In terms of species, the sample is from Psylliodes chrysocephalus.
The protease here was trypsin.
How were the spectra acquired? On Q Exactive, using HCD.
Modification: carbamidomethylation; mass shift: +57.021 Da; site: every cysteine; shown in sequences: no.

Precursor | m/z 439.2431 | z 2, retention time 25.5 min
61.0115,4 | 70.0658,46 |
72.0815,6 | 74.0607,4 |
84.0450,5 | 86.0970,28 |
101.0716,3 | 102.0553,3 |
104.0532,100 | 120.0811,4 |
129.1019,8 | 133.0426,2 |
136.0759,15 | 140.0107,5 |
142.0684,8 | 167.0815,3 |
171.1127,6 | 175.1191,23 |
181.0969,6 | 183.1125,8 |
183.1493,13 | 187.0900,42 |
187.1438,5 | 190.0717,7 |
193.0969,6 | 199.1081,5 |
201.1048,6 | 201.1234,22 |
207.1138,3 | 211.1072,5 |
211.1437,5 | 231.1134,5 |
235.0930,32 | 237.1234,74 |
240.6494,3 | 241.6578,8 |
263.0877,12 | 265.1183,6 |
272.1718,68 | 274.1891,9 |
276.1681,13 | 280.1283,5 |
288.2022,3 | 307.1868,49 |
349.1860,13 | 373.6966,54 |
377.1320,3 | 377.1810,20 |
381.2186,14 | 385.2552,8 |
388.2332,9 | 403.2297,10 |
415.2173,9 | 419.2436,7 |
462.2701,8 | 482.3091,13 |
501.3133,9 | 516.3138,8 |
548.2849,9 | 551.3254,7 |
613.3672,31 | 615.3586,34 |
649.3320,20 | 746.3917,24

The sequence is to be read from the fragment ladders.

The 2+ precursor at m/z 439.2431 corresponds to a neutral mass of 876.472 Da.

y ions in order from the C-terminus, measured from water plus a proton (19.018):
y1 175.1191: +156.1013 = R
y2 274.1891: +99.0700 = V
y3 403.2297: +129.0406 = E
y4 516.3138: +113.0841 = L/I
y5 613.3672: +97.0534 = P
Gap from the last y ion to MH+: 264.11 = a gap, perhaps T + Y

Result: {264.11}PLEVR, incomplete where a mass is shown. Leu and Ile weigh the same, so both are written L.

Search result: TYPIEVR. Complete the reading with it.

264.11 Da is TY, whose residues add up to 264.111.
Whole peptide: calculated 876.471 Da, measured 876.472.

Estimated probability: 98%
Assignments: 175.1191 [y1 +R], 274.1891 [y2 +V], 403.2297 [y3 +E], 516.3138 [y4 +I], 613.3672 [y5 +P], 307.1868 [y5^2], 265.1183 [b2 +TY], 74.0607 [a1], 237.1234 [a2], 70.0658 [imm(P)], 72.0815 [imm(V)], 84.0450 [imm(E-H2O)], 86.0970 [imm(L/I)], 102.0553 [imm(E)], 136.0759 [imm(Y)]